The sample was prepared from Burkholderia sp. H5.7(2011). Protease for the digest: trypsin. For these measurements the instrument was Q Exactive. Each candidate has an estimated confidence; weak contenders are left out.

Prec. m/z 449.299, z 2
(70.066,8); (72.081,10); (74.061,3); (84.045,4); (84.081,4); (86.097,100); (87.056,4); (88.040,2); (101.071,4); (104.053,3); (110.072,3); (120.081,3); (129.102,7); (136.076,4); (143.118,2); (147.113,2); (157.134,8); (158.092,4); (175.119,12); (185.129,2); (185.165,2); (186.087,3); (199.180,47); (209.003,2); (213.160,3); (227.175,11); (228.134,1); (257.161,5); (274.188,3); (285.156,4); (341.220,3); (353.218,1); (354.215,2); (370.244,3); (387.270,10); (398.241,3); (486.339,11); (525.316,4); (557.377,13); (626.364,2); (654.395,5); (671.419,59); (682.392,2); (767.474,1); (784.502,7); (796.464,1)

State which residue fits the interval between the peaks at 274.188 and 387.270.
The residue mass of leucine or isoleucine (L/I) is 113.084, which matches the gap of 113.082.

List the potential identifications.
{"LLNAVLVR": "99%"}

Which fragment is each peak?
86.097 imm. L/I; 671.419 y6; 199.180 a2; 557.377 y5; 175.119 y1; 486.339 y4; 227.175 b2; 387.270 y3; 72.081 imm. V; 784.502 y7; 654.395 y6-NH3; 257.161 y2-NH3; 285.156 internal NAV; 158.092 y1-NH3; 87.056 imm. N; 398.241 internal LNAV; 186.087 internal NA; 370.244 y3-NH3; 213.160 internal VL; 341.220 b3; 274.188 y2; 185.165 internal VL-CO; 767.474 y7-NH3; 228.134 internal LN

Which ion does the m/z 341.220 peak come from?
Ion: b3. m/z: 341.220. Corresponds to the first 3 residues (LLN), charge 1+.

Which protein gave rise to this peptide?
Type VI secretion protein (WT26_00455, A0A1B4PKW3, Burkholderia cepacia), residues 312 to 319 (not unique: other genes encoding it, 8).

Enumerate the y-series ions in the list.
y1, y2, y3, y4, y5, y6 and y7.